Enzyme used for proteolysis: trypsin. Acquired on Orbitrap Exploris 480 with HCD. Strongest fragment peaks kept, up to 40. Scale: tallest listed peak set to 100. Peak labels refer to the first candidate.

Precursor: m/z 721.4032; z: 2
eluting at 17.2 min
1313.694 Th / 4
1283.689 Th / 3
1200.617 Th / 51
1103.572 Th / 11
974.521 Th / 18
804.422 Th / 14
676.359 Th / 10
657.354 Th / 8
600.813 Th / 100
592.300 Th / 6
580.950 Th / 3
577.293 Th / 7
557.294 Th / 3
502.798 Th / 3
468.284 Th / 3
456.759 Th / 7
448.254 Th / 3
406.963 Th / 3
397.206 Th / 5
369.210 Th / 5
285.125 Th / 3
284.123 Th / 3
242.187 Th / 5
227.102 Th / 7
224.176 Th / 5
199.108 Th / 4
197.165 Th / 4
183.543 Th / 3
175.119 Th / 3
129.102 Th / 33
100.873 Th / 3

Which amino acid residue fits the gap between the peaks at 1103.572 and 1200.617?
The match is proline (P): gap 97.045, residue mass 97.053.

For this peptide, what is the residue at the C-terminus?
The residue is arginine (R).

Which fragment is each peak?
y1 (175.119); internal PE-CO (199.108); b2-H2O (224.176); internal PE (227.102); b2 (242.187); internal PEG (284.123); internal LPEG (397.206); y4 (448.254); b4 (468.284); y5 (577.293); y11-NH3++ (592.300); y11++ (600.813); y12++ (657.354); y6 (676.359); y7 (804.422); y9 (974.521); y10 (1103.572); y11 (1200.617); y12 (1313.694)

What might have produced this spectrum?
KLPEGLQVETTAR (near certain, 99%)

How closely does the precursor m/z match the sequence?
Theoretical m/z 721.4041; mass error -1.2 ppm.

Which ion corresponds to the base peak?
Assignment for m/z 600.813: y11++, i.e. the last 11 residues (PEGLQVETTAR), charge 2+.

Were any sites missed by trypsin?
Number missed: 1, directly after K1.